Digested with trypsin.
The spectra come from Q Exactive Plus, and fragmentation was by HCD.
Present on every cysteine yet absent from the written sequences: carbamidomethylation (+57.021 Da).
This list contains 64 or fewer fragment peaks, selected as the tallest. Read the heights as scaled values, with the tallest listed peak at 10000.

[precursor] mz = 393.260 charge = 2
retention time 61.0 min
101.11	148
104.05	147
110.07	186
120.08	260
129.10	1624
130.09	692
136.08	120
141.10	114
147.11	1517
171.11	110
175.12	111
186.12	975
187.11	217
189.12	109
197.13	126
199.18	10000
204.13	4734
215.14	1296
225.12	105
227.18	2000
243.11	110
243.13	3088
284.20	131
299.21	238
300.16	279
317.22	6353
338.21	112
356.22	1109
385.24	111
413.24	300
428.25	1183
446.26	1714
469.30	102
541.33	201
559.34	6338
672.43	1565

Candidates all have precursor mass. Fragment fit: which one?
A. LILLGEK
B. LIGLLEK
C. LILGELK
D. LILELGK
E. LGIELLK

D
Ion matches (b and y): 5 for A, 5 for B, 5 for C, 8 for D and 5 for E.

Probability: 0.99
Annotated peaks:
- y1, 147.11
- y2, 204.13
- y3, 317.22
- y4, 446.26
- y5, 559.34
- y6, 672.43
- b2, 227.18
- b4, 469.30
- y1-18, 129.10
- y1-17, 130.09
- y2-18, 186.12
- y2-17, 187.11
- y3-18, 299.21
- y4-18, 428.25
- y5-18, 541.33
- a2, 199.18
- internal LG, 171.11
- internal LE-28, 215.14
- internal LE-18, 225.12
- internal LE, 243.13
- internal ELG, 300.16
- internal ILE-18, 338.21
- internal ILE, 356.22
- internal LELG, 413.24
- immonium K, 101.11